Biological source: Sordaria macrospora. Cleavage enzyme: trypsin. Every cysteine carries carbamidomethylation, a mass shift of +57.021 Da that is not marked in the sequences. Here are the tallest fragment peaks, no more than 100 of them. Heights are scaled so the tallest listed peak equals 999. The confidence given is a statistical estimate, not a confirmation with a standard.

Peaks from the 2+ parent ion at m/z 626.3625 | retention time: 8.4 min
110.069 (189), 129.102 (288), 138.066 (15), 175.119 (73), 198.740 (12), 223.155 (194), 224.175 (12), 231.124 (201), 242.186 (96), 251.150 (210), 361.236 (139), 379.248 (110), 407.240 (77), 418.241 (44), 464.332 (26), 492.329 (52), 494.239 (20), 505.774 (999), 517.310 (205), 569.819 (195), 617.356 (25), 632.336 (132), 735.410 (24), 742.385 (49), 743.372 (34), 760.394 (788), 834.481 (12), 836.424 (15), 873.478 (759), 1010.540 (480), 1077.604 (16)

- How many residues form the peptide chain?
  Number of residues: 11.

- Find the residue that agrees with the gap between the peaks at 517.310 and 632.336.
  That is a gap of 115.026, so it matches aspartate (D) (residue mass 115.027).

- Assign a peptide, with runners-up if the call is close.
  {"IKHIQDVSGVR": "very high, 99%"}

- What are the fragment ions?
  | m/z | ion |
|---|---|
| 175.119 | y1 |
| 223.155 | internal-HI-CO |
| 224.175 | b2-H2O |
| 242.186 | b2 |
| 251.150 | internal-HI |
| 361.236 | b3-H2O |
| 379.248 | b3 |
| 418.241 | y4 |
| 464.332 | a4 |
| 492.329 | b4 |
| 494.239 | internal-HIQD |
| 505.774 | y9 2+ |
| 517.310 | y5 |
| 569.819 | y10 2+ |
| 617.356 | prec-H2O 2+ |
| 632.336 | y6 |
| 735.410 | b6 |
| 742.385 | y7-H2O |
| 743.372 | y7-NH3 |
| 760.394 | y7 |
| 834.481 | b7 |
| 873.478 | y8 |
| 1010.540 | y9 |
| 1077.604 | b10 |

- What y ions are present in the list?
  y1, y4, y5, y6, y7, y8, y9 and y10.